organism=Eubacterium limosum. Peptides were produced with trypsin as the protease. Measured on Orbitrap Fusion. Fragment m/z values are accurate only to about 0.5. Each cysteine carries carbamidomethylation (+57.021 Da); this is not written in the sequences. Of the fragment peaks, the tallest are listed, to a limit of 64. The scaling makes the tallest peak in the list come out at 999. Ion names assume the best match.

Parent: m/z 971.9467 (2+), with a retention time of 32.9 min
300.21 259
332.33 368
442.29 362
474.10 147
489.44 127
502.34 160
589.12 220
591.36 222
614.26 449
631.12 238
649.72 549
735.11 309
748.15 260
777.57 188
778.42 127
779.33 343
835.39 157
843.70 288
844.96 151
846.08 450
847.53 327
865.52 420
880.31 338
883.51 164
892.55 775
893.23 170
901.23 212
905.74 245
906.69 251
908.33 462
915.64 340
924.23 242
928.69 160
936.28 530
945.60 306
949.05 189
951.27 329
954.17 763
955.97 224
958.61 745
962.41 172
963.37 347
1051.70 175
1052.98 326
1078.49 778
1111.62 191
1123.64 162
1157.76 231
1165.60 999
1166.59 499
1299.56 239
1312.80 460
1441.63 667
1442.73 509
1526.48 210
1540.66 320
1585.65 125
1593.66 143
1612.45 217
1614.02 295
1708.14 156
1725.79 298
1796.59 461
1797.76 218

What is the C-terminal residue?
That is lysine (K).

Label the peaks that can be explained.
777.57 -> y7; 892.55 -> y8 +D; 1078.49 -> y10 +DA; 1165.60 -> y11 +S; 1312.80 -> y12 +F; 1441.63 -> y13 +E; 1540.66 -> y14 +V; 880.31 -> y16^2 +FA; 332.33 -> b3 +ALF; 502.34 -> b5 +AV; 865.52 -> b8 +EFS; 1051.70 -> b10 +DA; 1725.79 -> b16; 1593.66 -> y15-H2O; 847.53 -> b8-H2O; 962.41 -> b9-H2O; 1442.73 -> y13 M+1

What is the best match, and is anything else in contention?
ALFAVEFSDADSDDEIAK [firm, 99%]